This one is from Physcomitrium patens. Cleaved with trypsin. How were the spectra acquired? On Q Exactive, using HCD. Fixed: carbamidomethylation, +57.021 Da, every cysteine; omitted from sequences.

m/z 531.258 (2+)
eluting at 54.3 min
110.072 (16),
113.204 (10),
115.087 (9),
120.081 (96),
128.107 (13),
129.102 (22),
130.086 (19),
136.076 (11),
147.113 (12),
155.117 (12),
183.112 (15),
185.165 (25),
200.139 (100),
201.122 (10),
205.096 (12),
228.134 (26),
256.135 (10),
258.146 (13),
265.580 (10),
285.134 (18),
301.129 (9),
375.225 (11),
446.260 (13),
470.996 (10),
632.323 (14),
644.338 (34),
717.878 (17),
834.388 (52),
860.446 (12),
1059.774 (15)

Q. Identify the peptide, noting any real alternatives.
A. NLSDADAVEK
Est. probability: 0.99

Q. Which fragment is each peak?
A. 129.102 [y1-H2O], 130.086 [y1-NH3], 147.113 [y1], 183.112 [internal-LS-H2O], 200.139 [a2], 201.122 [internal-LS], 228.134 [b2], 258.146 [y2-H2O], 375.225 [y3], 446.260 [y4], 632.323 [y6], 834.388 [y8]

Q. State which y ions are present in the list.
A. y1, y3, y4, y6 and y8.

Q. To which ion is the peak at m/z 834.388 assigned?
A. For m/z 834.388, the assignment is y8: the last 8 residues (SDADAVEK), charge 1+.